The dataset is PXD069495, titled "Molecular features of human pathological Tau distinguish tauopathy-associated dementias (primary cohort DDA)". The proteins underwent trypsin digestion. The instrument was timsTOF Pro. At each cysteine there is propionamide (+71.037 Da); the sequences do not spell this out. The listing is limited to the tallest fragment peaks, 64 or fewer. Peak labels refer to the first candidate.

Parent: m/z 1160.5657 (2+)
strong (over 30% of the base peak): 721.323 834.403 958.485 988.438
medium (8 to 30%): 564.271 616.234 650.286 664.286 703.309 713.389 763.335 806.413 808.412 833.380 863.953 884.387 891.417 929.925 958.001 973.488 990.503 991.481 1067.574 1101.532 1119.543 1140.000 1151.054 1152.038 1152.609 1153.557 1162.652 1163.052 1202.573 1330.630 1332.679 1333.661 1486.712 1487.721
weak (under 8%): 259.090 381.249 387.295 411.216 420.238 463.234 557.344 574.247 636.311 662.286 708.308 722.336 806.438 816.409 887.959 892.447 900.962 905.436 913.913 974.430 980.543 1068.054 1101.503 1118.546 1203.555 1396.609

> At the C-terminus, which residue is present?
Lysine, symbol K.

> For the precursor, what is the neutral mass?
2319.117 Da, which is the difference m/z − 1.00728 multiplied by 2.

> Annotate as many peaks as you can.
662.286: y5; 763.335: y6 +T; 988.438: y8 +PQ; 1101.532: y9 +L; 1202.573: y10 +T; 1330.630: y11 +Q; 1486.712: y13 +GV; 958.001: y17++; 259.090: b2 +EE; 650.286: b5 +FPF; 721.323: b6 +A; 834.403: b7 +L; 891.417: b8 +G; 990.503: b9 +V; 1118.546: b10 +Q; 1332.679: b12 +TL; 900.962: y16-NH3++; 703.309: b6-H2O; 806.413: a7; 1152.038: p-NH3++; 463.234: internal FPFA; 1119.543: b10 M+1

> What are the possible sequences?
EEFPFALGVQTLPQTCDEPK
P(correct): 99%
Lower-ranked matches: -

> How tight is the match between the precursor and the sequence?
The computed m/z is 1160.5619; the error is therefore +3.3 ppm.

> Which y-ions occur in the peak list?
y5, y6, y8, y9, y10, y11, y13 and y17.

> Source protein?
Alpha-2-macroglobulin (A2M, P01023), residues 1337 to 1356.

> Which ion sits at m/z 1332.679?
m/z 1332.679 is labelled b12, which refers to the first 12 residues (EEFPFALGVQTL), charge 1+.